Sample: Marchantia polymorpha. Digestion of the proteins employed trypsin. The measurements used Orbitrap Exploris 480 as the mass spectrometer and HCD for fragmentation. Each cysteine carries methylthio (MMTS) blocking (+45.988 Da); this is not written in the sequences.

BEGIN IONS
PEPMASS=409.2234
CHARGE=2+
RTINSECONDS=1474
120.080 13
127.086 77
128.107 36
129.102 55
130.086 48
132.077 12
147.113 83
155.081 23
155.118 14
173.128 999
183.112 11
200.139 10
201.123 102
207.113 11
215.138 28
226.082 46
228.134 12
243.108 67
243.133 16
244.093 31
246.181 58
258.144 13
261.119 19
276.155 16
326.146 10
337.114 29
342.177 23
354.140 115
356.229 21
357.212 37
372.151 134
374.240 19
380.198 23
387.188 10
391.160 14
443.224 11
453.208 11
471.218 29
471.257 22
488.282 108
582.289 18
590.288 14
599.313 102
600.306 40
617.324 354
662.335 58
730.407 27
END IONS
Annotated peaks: 147.113 y1 +K | 246.181 y2 +V | 374.240 y3 +Q | 488.282 y4 +N | 617.324 y5 +E | 730.407 y6 +L | 201.123 b2 +SL | 129.102 y1-H2O | 130.086 y1-NH3 | 356.229 y3-H2O | 357.212 y3-NH3 | 471.257 y4-NH3 | 599.313 y5-H2O | 183.112 b2-H2O | 173.128 a2 | 200.139 internal QV-CO | 215.138 internal LE-CO | 226.082 internal EN-H2O | 228.134 internal QV | 243.108 internal NQ | 243.133 internal LE | 244.093 internal EN | 342.177 internal NQV | 354.140 internal ENQ-H2O | 372.151 internal ENQ | 471.218 internal ENQV
Ranked matches:
  SLENQVK (prob. 0.99)
PTMs: none | Elemental formula: C34H60N10O13 | Calculated monoisotopic mass: 816.4341 Da | Mass error: -2.3 ppm | Matched intensity: 84% | Backbone bonds with an ion: 6 of 6 | Protein: Kinesin-like calmodulin-binding protein (AXG93_4225s1170, A0A176WSK4) | Species: Marchantia polymorpha | Measured neutral mass: 816.432 Da